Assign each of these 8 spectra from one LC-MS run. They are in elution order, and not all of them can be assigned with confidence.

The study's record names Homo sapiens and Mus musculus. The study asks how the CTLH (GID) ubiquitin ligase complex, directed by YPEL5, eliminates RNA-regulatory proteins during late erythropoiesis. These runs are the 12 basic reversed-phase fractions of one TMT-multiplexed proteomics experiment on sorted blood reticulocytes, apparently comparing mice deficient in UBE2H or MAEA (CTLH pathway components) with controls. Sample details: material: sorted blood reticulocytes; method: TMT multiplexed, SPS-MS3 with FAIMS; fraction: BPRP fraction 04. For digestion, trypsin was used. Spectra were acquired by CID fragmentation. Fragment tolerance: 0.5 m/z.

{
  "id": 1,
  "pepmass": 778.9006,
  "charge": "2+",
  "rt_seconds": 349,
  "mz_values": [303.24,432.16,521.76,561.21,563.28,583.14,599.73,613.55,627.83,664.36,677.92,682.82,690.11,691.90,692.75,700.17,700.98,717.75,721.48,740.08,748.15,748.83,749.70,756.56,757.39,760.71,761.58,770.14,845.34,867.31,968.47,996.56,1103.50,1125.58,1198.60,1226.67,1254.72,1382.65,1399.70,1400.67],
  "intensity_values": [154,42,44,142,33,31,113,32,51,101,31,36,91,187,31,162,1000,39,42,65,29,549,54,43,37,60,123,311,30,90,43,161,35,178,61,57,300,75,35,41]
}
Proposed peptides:
#1 [TMT6plex]-EK[TMT6plex]EEEEQR plus a sodium ion in place of a proton (+21.982 Da), site not determined | 90%
Measured neutral mass: 1555.787 Da
What each peak is: {"303.24": "y2", "432.16": "y3", "561.21": "y4", "599.73": "y7²⁺", "627.83": "b6²⁺", "690.11": "y5", "691.90": "b7²⁺", "770.14": "parent-H2O²⁺", "867.31": "b3", "968.47": "a4", "996.56": "b4", "1125.58": "b5", "1198.60": "y7", "1226.67": "a6", "1254.72": "b6", "1382.65": "b7"}

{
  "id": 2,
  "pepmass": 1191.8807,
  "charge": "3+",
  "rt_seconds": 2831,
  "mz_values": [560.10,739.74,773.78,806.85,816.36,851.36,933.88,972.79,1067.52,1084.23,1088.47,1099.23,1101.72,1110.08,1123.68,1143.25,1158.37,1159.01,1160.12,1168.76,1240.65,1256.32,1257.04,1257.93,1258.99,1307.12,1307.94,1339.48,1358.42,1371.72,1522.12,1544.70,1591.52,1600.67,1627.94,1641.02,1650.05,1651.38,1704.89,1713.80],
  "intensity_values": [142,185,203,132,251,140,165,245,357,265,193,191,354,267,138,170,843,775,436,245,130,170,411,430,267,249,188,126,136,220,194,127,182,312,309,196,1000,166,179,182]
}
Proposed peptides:
#1 [TMT6plex]-GSSYQVM[Oxidation]DHLDYSTNEENPVTTDEQIVQQ isolated at M+1 | 85%
PTMs: a TMT 6/10/11-plex tag on the N-terminus and oxidation on M7 | Measured neutral mass: 3572.620 Da (M+1 peak)
What each peak is: {"739.74": "b11²⁺", "851.36": "b6", "972.79": "b15²⁺", "1101.72": "b17²⁺", "1158.37": "b18²⁺", "1240.65": "y11-NH3", "1257.04": "b20²⁺", "1257.93": "y11", "1258.99": "y11 13C", "1307.12": "b21²⁺", "1371.72": "y12", "1591.52": "b26-H2O²⁺ or y27-H2O²⁺", "1600.67": "y27²⁺ or b26²⁺", "1641.02": "b27-H2O²⁺", "1650.05": "b27²⁺", "1704.89": "b28-H2O²⁺", "1713.80": "b28²⁺"}

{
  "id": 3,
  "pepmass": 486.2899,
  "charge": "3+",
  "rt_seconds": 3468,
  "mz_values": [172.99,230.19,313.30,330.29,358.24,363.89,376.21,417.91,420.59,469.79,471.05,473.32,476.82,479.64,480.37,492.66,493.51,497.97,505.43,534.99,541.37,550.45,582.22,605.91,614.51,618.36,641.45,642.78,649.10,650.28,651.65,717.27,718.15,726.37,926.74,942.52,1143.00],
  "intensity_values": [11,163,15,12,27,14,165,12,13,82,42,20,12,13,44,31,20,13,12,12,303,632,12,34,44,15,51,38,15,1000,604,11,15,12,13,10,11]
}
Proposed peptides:
#1 [TMT6plex]-QIFLGGVDK[TMT6plex] with a sodium ion in place of a proton (+21.982 Da) (unlocalised) | 90%
Measured neutral mass: 1455.848 Da
What each peak is: {"376.21": "y1", "471.05": "b2", "480.37": "parent-H2O³⁺", "541.37": "b8²⁺", "550.45": "y8²⁺", "726.37": "y5"}

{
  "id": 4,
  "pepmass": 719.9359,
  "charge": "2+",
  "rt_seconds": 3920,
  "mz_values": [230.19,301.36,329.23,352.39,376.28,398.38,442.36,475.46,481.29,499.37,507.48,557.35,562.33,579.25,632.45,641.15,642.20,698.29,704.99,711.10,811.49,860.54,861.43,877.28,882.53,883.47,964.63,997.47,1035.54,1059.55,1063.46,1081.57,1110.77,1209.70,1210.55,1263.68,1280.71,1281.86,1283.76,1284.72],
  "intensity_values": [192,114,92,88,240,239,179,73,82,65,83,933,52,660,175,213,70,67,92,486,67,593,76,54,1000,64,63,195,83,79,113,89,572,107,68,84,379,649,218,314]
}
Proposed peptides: no reliable match
Measured neutral mass: 1437.857 Da

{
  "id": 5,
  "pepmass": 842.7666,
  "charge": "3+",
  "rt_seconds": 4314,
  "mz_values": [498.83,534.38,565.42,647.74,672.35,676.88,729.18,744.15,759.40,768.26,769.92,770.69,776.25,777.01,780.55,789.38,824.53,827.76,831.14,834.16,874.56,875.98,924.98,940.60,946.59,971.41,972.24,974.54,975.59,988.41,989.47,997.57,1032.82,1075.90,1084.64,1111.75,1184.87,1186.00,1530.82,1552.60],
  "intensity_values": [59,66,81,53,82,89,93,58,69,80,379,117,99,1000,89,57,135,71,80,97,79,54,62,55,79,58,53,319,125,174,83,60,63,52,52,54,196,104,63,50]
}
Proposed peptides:
#1 [TMT6plex]-GQLGSSNDWQLDPTELASK[TMT6plex] with a sodium ion in place of a proton (+21.982 Da) (unlocalised) | 90%
Measured neutral mass: 2525.278 Da
What each peak is: {"534.38": "y3", "672.35": "b5", "676.88": "y10²⁺", "759.40": "b6", "769.92": "y11²⁺", "777.01": "b12²⁺", "940.60": "b15²⁺", "974.54": "y7", "975.59": "y7 13C", "988.41": "b8", "989.47": "b8 13C", "1075.90": "b18²⁺", "1552.60": "b12"}

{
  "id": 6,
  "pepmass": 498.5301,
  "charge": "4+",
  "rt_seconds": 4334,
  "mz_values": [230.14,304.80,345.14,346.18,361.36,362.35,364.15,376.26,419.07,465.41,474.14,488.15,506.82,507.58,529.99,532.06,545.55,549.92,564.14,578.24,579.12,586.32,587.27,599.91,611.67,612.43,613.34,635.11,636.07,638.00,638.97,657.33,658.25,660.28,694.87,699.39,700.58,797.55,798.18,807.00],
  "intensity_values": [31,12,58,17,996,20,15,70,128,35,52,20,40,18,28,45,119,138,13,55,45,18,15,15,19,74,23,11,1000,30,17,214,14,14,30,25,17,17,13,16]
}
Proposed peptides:
#1 [TMT6plex]-DEWLRPEDLPIK[TMT6plex], carrying a sodium ion in place of a proton (+21.982 Da) at an undetermined site | 90%
Measured neutral mass: 1990.091 Da
What each peak is: {"345.14": "b1", "376.26": "y1", "419.07": "y5²⁺", "465.41": "b5²⁺", "474.14": "b2", "506.82": "y10³⁺", "532.06": "y7²⁺", "549.92": "y11³⁺", "578.24": "b7²⁺", "657.33": "y9-H2O²⁺", "699.39": "y4"}

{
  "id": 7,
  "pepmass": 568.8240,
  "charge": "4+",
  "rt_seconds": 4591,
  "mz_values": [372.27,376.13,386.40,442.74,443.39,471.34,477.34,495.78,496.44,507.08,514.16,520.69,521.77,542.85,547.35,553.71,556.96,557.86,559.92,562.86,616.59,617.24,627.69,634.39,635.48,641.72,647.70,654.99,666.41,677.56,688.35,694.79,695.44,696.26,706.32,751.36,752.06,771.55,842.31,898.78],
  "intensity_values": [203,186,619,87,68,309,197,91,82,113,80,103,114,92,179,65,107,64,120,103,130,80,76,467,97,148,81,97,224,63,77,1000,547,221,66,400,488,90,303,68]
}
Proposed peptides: unassigned
Measured neutral mass: 2271.267 Da

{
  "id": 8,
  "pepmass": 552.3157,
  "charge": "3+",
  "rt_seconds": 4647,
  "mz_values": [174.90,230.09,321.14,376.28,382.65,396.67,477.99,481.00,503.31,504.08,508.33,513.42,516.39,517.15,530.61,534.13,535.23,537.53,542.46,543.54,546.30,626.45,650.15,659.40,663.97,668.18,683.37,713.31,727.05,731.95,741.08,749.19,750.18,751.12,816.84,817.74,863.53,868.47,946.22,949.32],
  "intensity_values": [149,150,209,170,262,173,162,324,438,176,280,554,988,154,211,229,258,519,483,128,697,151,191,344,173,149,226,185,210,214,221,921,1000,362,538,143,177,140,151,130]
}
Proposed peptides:
#1 [TMT6plex]-VALIGSPVDLTYR, carrying a sodium ion in place of a proton (+21.982 Da) at an undetermined site | 40%
Measured neutral mass: 1653.925 Da
What each peak is: {"174.90": "y1", "321.14": "y2-NH3", "513.42": "b3", "535.23": "y4-NH3", "546.30": "parent-H2O³⁺", "626.45": "b4", "659.40": "b11²⁺", "663.97": "y12²⁺", "683.37": "b5", "731.95": "b12-H2O²⁺", "741.08": "b12²⁺"}